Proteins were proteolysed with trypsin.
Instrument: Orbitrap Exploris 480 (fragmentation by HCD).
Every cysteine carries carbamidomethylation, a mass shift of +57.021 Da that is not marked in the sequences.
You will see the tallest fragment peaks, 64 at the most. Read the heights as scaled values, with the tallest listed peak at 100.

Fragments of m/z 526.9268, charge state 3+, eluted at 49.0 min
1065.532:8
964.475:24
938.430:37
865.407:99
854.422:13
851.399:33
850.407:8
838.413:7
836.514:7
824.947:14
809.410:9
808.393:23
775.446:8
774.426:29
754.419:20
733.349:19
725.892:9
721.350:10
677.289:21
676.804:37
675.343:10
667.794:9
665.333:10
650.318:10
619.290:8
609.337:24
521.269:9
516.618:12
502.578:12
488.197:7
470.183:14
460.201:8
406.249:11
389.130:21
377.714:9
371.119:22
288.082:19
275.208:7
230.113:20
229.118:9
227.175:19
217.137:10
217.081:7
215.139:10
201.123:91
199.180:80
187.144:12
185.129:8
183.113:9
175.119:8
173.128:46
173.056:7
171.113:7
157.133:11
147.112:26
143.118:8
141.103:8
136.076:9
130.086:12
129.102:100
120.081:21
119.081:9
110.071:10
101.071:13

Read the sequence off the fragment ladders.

Neutral precursor mass: 1577.759 Da, from m/z 526.9268 at charge 3+.

For the y series, read from the C-terminus and start from water plus a proton (19.018):
y1 147.112: +128.094 = K
y2 275.208: +128.096 = K
y3 406.249: +131.041 = M
y4 521.269: +115.020 = D
y5 650.318: +129.049 = E
y6 721.350: +71.032 = A
y7 808.393: +87.043 = S
y8 865.407: +57.014 = G
y9 964.475: +99.068 = V
y10 1065.532: +101.057 = T
What remains between the final y ion and the whole peptide (MH+)? 513.23 = an open gap

The steps fix <513.23>TVGSAEDMKK, where a mass stands for residues that they leave open.

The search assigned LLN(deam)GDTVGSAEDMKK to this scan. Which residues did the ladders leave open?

513.23 = LLN(deam)GD (calculated 513.243)
Whole peptide: calculated 1577.761 Da, measured 1577.759.

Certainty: very high, 99%
What each peak is:
129.10: y1-18
130.09: y1-17
147.11: y1
199.18: a2
227.18: b2
275.21: y2
288.08: N(deam)GD internal
389.13: N(deam)GDT internal
406.25: y3
521.27: y4
619.29: y12^2+
650.32: y5
667.79: y13-18^2+
676.80: y13^2+
721.35: y6
733.35: y14^2+
808.39: y7
865.41: y8
964.48: y9
1065.53: y10